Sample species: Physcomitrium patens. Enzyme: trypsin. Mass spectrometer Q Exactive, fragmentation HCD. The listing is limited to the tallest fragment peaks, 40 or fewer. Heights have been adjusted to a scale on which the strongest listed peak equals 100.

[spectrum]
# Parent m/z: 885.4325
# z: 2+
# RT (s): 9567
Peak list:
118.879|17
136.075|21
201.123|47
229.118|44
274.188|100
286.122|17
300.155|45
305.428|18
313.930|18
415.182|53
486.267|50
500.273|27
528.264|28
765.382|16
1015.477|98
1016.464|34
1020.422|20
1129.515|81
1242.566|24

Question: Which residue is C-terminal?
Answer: The residue is arginine (R).

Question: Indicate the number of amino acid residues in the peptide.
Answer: It contains 16 residues.

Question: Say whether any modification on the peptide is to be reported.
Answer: No, none.

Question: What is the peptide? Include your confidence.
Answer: DLADLINPSETDPDVR, 99%

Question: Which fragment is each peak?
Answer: 274.188: y2, 1015.477: y9, 1129.515: y10, 415.182: b4, 486.267: y4, 201.123: a2, 300.155: b3, 229.118: b2, 528.264: b5, 500.273: a5

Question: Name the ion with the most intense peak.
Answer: The peak at m/z 274.188 is y2: the last 2 residues (VR), charge 1+.

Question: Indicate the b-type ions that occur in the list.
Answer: b2, b3, b4 and b5.